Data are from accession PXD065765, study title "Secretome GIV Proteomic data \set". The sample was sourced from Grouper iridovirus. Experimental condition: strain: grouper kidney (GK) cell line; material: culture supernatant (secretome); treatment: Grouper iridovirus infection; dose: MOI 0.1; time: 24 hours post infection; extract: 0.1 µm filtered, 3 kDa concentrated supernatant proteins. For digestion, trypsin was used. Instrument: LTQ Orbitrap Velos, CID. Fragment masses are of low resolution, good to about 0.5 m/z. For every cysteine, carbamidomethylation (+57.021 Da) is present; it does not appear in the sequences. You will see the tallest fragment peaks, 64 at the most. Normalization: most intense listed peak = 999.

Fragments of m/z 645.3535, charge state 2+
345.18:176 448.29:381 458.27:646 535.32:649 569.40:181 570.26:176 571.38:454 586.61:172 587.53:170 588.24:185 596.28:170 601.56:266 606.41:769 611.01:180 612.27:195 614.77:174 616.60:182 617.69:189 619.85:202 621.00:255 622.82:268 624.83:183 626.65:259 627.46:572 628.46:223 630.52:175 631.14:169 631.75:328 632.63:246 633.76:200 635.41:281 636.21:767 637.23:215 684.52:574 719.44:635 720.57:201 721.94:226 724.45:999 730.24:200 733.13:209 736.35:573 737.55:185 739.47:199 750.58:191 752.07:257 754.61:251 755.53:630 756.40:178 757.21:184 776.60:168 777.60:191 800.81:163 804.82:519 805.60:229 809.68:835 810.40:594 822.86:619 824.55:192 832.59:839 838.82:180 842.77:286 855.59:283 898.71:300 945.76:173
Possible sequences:
1) ASDAIILASDVSK 99%
PTMs: none
Theoretical neutral mass: 1288.6874 Da
Precursor error: +3.9 ppm
Matched intensity: 35%
Bond coverage: 6 of 12
From protein: Methyl-accepting transducer domain-containing protein (GIV76, Q5GAE0)
Measured neutral mass: 1288.692 Da
Fragment matches:
ion	m/z
b4	345.18
y4	448.29
b5	458.27
y5	535.32
b6	571.38
y6	606.41
precursor-H2O++	636.21
b7	684.52
y7	719.44
y7 iso1	720.57
b8	755.53
b8 iso1	756.40
b9-H2O	824.55
y8	832.59
y9	945.76